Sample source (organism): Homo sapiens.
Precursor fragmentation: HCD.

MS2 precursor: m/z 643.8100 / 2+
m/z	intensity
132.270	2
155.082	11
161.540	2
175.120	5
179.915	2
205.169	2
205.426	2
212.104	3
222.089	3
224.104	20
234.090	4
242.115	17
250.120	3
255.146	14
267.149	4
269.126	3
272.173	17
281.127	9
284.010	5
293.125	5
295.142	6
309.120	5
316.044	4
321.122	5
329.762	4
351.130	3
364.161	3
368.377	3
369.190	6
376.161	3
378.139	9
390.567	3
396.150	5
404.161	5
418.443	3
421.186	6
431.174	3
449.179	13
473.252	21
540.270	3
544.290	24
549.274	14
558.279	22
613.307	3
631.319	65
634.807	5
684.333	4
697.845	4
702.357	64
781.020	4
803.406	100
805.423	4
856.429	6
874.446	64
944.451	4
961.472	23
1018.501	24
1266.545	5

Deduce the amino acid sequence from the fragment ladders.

The 2+ precursor ion, m/z 643.8100, has neutral mass 1285.605 Da.

From a start of water plus a proton (19.018), the y ions read from the C-terminal end:
y1 175.120: +156.102 = R
y2 272.173: +97.053 = P
y4 473.252: +201.079 = possibly N + S (order not shown)
y5 544.290: +71.038 = A
y6 631.319: +87.029 = S
y7 702.357: +71.038 = A
y8 803.406: +101.049 = T
y9 874.446: +71.040 = A
y10 961.472: +87.026 = S
y11 1018.501: +57.029 = G
Taking the last y ion from MH+ leaves 268.11 = possibly H + M (order not shown)

Partial sequence: (268.11 Da)GSATASA(201.079 Da)PR.

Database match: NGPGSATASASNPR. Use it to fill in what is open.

The gap of 268.11 is NGP, calculated 268.117.
The gap of 201.079 is SN, calculated 201.075.
Its calculated mass is 1285.601 Da, and the precursor gives 1285.605.

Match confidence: 0.99
Fragment matches: 155.082 internal-GP, 175.120 y1, 212.104 internal-NP, 224.104 internal-PGS-18, 242.115 internal-PGS, 255.146 y2-17, 269.126 b3, 272.173 y2, 309.120 b4-17, 369.190 y3-17, 396.150 b5-17, 473.252 y4, 544.290 y5, 549.274 y12-18(2+), 558.279 y12(2+), 613.307 y6-18, 631.319 y6, 634.807 precursor-18(2+), 702.357 y7, 803.406 y8, 856.429 y9-18, 874.446 y9, 944.451 y10-17, 961.472 y10, 1018.501 y11